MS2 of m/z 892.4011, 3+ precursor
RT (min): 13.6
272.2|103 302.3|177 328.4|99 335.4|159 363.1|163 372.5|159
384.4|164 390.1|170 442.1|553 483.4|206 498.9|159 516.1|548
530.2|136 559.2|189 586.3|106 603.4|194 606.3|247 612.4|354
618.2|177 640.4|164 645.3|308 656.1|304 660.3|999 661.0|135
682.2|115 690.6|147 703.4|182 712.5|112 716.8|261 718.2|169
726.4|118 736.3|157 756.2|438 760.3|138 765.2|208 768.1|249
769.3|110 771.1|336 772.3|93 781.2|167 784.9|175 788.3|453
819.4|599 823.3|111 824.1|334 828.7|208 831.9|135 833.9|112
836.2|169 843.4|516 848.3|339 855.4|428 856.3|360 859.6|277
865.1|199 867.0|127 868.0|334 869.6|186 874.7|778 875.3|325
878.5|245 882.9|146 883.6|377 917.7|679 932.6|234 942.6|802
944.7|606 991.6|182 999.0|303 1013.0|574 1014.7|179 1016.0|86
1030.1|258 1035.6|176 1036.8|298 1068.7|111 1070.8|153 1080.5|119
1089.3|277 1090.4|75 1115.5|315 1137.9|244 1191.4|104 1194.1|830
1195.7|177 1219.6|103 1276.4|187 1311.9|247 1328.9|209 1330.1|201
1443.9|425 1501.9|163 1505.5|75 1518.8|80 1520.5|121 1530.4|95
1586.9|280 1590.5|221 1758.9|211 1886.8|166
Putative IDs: {"(+229.16)-N(+0.98)GPLNESQEEEEDGEQGSNLNR": "strong"}
Theoretical neutral mass: 2674.1793 Da
Mass error: +0.8 ppm
Explained intensity: 29%
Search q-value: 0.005
Organism: Mus musculus
Residues whose order the peaks leave open: N1-L4, Q8-G14, N19-L20, N21-R22
Matched peaks: 302.3 (y5^2+) | 516.1 (y4) | 586.3 (y5-17) | 603.4 (y5) | 612.4 (b4) | 660.3 (y6) | 726.4 (b5) | 784.9 (b12-18^2+) | 788.3 (y7) | 855.4 (b6) | 917.7 (y8) | 942.6 (b7) | 944.7 (b15^2+) | 1036.8 (b17^2+) | 1089.3 (y10 or y19^2+) | 1137.9 (y20^2+ or b19^2+) | 1194.1 (b20^2+)

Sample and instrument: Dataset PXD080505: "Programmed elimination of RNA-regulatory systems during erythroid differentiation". The study's record names Homo sapiens and Mus musculus. Digestion enzyme: trypsin. Fragment ions were generated by CID. Expect fragment mass errors of up to 0.5 m/z.